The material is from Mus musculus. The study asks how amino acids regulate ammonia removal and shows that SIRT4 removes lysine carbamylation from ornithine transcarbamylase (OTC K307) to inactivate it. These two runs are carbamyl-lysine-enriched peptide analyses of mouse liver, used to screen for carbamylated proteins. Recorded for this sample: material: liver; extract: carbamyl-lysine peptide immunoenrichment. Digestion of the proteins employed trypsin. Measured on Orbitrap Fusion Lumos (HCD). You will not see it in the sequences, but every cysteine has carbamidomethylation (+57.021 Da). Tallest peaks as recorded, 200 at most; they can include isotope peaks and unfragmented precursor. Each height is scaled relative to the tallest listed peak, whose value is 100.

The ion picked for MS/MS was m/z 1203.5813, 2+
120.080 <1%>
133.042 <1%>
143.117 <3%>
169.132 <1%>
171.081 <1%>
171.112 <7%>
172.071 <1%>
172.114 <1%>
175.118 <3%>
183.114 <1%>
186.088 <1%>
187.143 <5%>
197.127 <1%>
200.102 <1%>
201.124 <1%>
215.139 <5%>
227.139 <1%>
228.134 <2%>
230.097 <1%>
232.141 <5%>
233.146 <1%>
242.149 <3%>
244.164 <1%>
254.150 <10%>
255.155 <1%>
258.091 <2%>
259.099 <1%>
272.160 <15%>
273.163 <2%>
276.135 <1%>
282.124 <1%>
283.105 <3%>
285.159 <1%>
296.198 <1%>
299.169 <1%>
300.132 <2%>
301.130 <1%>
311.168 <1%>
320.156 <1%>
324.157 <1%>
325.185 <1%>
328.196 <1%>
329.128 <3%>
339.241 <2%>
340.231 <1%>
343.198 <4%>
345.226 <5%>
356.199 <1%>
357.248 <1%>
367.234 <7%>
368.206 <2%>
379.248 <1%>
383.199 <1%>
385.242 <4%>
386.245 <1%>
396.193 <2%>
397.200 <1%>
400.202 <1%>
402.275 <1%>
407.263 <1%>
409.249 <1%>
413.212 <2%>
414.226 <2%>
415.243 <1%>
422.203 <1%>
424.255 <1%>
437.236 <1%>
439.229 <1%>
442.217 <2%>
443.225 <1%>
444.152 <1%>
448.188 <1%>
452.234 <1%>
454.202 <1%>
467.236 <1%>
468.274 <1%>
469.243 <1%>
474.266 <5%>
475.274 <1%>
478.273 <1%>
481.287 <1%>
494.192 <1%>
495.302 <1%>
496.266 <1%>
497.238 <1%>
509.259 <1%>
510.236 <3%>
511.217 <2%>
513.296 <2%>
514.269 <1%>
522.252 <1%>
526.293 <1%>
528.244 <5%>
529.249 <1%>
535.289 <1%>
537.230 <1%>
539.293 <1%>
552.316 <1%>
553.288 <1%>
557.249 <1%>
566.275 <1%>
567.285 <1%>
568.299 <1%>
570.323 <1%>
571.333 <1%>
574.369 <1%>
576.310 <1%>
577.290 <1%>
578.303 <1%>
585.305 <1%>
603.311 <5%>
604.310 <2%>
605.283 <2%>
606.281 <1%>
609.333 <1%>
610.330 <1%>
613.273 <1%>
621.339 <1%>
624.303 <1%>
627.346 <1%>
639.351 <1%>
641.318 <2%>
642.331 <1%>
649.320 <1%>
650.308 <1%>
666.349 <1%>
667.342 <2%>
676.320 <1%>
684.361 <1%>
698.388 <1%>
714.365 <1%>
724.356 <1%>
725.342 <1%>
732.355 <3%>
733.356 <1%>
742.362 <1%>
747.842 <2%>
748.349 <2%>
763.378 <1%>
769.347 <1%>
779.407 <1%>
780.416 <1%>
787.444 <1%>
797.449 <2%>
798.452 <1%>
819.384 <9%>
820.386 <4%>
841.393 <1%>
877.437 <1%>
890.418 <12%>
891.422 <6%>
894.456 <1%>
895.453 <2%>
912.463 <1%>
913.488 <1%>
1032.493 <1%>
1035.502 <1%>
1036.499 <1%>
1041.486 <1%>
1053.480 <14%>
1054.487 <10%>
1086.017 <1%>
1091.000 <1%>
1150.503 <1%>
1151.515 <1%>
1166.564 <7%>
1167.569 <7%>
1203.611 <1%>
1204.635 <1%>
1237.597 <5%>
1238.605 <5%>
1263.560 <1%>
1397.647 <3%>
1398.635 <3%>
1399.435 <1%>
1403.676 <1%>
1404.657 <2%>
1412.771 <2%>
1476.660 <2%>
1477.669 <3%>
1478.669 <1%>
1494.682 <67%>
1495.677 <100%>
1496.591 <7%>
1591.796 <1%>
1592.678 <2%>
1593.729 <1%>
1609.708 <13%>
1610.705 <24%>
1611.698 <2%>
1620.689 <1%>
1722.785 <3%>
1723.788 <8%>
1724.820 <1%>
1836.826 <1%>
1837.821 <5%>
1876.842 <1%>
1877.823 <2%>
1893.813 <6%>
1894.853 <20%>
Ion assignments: 175.12 y1 | 232.14 y2 | 345.23 y3 | 474.27 y4 | 603.31 y5 | 732.36 y6 | 819.38 y7 | 890.42 y8 | 1053.48 y9 | 1166.56 y10 | 1237.60 y11 | 1397.65 y12 | 1494.68 y13 | 747.84 y13^2 | 1609.71 y14 | 1722.79 y15 | 1836.83 y16 | 171.11 b2 | 272.16 b3 | 385.24 b4 | 513.30 b5 | 570.32 b6 | 684.36 b7 | 797.45 b8 | 912.46 b9 | 328.20 y3-NH3 | 585.31 y5-H2O | 1476.66 y13-H2O | 1477.67 y13-NH3 | 1592.68 y14-NH3 | 1876.84 y17-NH3 | 254.15 b3-H2O | 367.23 b4-H2O | 496.27 b5-NH3 | 552.32 b6-H2O | 553.29 b6-NH3 | 666.35 b7-H2O | 667.34 b7-NH3 | 780.42 b8-NH3 | 894.46 b9-H2O | 895.45 b9-NH3 | 143.12 a2 | 244.16 a3 | 357.25 a4 | 172.07 int(GN) | 183.11 int(VT-H2O) | 186.09 int(QG) | 187.14 int(TL-CO) | 197.13 int(TL-H2O) | 201.12 int(VT) | 215.14 int(TL) | 228.13 int(NL) | 230.10 int(PC-CO) | 242.15 int(LQ) | 258.09 int(PC) | 299.17 int(LQG) | 325.19 int(TLQ-H2O) | 329.13 int(PCA) | 343.20 int(TLQ) | 413.21 int(LQGN) | 444.15 int(DPCA) | 133.04 immonium C(cam) | 172.11 b2 13C | 233.15 y2 13C | 255.16 b3-H2O 13C | 273.16 b3 13C | 386.25 b4 13C | 604.31 y5 13C | 733.36 y6 13C | 748.35 y13^2 13C | 798.45 b8 13C | 820.39 y7 13C | 891.42 y8 13C | 1054.49 y9 13C | 1167.57 y10 13C | 1238.61 y11 13C | 1478.67 y13-NH3 13C | 1495.68 y13 13C | 1610.71 y14 13C | 1611.70 y14 13C2
Best hit: AVTLQGNLDPCALYASEEEIGR, near certain, 99%
Modified residues: only the fixed ones | Monoisotopic mass: 2405.1533 Da | Share of listed intensity explained: 72% | Bonds covered: 20 of 21 | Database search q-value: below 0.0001